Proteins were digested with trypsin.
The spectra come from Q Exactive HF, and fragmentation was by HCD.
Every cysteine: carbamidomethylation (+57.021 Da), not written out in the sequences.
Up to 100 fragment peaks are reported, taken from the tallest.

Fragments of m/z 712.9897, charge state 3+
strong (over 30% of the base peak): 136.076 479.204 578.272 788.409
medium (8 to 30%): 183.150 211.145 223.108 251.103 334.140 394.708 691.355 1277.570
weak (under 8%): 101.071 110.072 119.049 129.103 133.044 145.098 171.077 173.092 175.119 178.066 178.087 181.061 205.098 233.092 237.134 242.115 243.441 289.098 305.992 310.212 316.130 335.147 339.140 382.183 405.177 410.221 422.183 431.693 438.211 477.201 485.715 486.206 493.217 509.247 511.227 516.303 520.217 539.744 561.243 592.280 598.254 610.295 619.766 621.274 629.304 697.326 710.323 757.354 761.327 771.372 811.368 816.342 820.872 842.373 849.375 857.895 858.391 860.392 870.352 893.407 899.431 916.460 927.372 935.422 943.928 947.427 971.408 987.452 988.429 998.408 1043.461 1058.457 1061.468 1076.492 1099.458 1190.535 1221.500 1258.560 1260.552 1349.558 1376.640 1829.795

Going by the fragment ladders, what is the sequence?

The precursor appears at m/z 712.9897 with charge 3+; its neutral mass is 2135.947 Da.

y series, C-terminal residue first, counted from water plus a proton (19.018):
y1 175.119: +156.101 = R
y2 335.147: +160.028 = C(+57.02)
y3 422.183: +87.036 = S
y4 479.204: +57.021 = G
y5 578.272: +99.068 = V
y6 691.355: +113.083 = L/I
y7 788.409: +97.054 = P
y8 916.460: +128.051 = Q
y9 1076.492: +160.032 = C(+57.02)
y10 1190.535: +114.043 = N
y11 1277.570: +87.035 = S
y12 1376.640: +99.070 = V
MH+ exceeds the last y ion by 760.31, corresponding to a stretch that the mass alone does not identify

b ladder, read from the N-terminal end, beginning with a proton (1.007):
b2 251.103: +250.096 = possibly S + Y (order not shown)
b 761.327: +510.224 = a stretch that the mass alone does not identify
b 860.392: +99.065 = V
b 947.427: +87.035 = S
b 1061.468: +114.041 = N
b 1221.500: +160.032 = C(+57.02)
b 1349.558: +128.058 = Q

So far the sequence reads <gap 250.096><gap 510.224>VSNCQPLVGSCR, with masses in place of the unread parts. L stands for leucine or isoleucine, which have the same mass.

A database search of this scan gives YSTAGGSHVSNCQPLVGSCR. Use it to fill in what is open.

Gap 250.096 -> YS (250.095)
Gap 510.224 -> TAGGSH (510.219)
Whole peptide: calculated 2135.948 Da, measured 2135.947.

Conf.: 99%
Ions assigned:
101.071 immonium Q
110.072 immonium H
133.044 immonium C(cam)
136.076 immonium Y
145.098 TA-28 internal
173.092 TA internal
175.119 y1
183.150 PL-28 internal
211.145 PL internal
223.108 a2
233.092 b2-18
237.134 HV internal
251.103 b2
289.098 CQ internal
310.212 PLV internal
334.140 b3-18
335.147 y2
339.140 GGSH internal
394.708 y7^2
405.177 b4-18
422.183 y3
438.211 HVSN internal
479.204 y4
561.243 y5-17
578.272 y5
691.355 y6
757.354 y13^2
761.327 b8
771.372 y7-17
788.409 y7
820.872 b16-18^2
842.373 b9-18
849.375 b17-18^2
857.895 y16^2
858.391 b17^2
860.392 b9
893.407 y17^2
899.431 y8-17
916.460 y8
935.422 y18-17^2
943.928 y18^2
947.427 b10
987.452 y19^2
1043.461 b11-18
1061.468 b11
1076.492 y9
1190.535 y10
1221.500 b12
1260.552 y11-17
1277.570 y11
1349.558 b13
1376.640 y12